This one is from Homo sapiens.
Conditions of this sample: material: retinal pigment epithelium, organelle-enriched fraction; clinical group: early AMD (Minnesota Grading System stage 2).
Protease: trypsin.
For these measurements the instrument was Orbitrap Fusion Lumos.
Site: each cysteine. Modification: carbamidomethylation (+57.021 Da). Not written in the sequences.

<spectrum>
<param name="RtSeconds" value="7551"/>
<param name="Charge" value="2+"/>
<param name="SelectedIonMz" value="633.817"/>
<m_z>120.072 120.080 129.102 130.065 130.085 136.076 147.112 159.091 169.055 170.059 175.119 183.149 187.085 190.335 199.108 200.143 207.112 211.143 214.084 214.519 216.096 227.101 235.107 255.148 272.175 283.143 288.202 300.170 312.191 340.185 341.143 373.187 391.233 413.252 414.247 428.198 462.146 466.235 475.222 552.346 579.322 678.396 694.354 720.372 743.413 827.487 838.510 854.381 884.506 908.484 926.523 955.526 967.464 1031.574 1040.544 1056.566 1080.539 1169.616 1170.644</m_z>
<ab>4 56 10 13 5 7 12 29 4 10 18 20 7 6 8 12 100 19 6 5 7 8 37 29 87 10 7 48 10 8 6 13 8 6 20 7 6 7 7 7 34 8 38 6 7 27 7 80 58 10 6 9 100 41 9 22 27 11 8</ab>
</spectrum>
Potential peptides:
- WLLCN(deam)GSLFR - confident, 99%
Molecular formula: C58H87N15O15S
Calculated mass: 1265.6227 Da
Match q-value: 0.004
Protein: Transmembrane protein 161A (TMEM161A, Q9NX61)
Location: 30-39
Species: Homo sapiens
Neutral mass: 1265.619 Da
Residues the ladder does not order: G6-F9
Labelled peaks: y8 = 967.464, a2 = 272.175, y7 = 854.381, imm(F) = 120.080, b2 = 300.170, y6 = 694.354, y5 = 579.322, imm(W) = 159.091, y9 = 1080.539, y1 = 175.119, b3 = 413.252